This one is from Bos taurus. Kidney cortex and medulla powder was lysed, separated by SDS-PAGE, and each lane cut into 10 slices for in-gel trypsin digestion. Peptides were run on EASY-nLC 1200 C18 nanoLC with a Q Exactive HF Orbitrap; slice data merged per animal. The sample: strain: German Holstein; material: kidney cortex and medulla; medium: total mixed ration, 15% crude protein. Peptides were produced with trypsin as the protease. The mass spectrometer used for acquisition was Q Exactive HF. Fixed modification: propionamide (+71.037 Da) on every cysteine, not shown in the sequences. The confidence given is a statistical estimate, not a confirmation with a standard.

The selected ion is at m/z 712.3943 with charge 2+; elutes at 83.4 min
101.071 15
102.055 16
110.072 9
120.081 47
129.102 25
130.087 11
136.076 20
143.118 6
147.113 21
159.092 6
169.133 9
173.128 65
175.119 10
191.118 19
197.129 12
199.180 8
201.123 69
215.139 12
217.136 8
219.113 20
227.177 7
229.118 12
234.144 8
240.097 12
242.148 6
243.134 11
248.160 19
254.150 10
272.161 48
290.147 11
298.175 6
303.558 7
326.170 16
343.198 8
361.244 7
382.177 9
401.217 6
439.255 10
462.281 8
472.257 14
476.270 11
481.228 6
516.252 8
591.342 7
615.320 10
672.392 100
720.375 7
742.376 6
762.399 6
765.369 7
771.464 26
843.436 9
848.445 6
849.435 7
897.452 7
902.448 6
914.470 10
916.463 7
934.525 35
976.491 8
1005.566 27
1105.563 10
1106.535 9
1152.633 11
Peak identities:
m/z 147.113: y1
m/z 234.144: y2
m/z 476.270: y4
m/z 672.392: y6
m/z 771.464: y7
m/z 934.525: y8
m/z 1005.566: y9
m/z 1152.633: y10
m/z 201.123: b2
m/z 272.161: b3
m/z 129.102: y1-H2O
m/z 130.087: y1-NH3
m/z 254.150: b3-H2O
m/z 401.217: b4-H2O
m/z 472.257: b5-H2O
m/z 173.128: a2
m/z 169.133: internal VP-CO
m/z 191.118: internal AF-CO
m/z 197.129: internal VP
m/z 215.139: internal EL-CO
m/z 219.113: internal AF
m/z 229.118: internal VE
m/z 243.134: internal EL
m/z 326.170: internal PVE
m/z 382.177: internal FAY
m/z 439.255: internal PVEL
m/z 102.055: imm E
m/z 120.081: imm F
m/z 136.076: imm Y
Candidates:
* SLAFAYVPVELSK (prob. 99%)
PTMs: none; Elemental formula: C68H106N14O19; Precursor error: -1.3 ppm; Share of listed intensity explained: 71%; From protein: Dimethylglycine dehydrogenase (DMGDH, F1MDJ6); Position in protein: 812-824; Precursor neutral mass: 1422.774 Da
Probably mixed in: TPM[+15.9949]GIVLDALEQQEETITK (3+, m/z 711.36): y2 248.160, y3 361.244, b5 516.252, b6 615.320, y6 720.375, b9 914.470, y8 976.491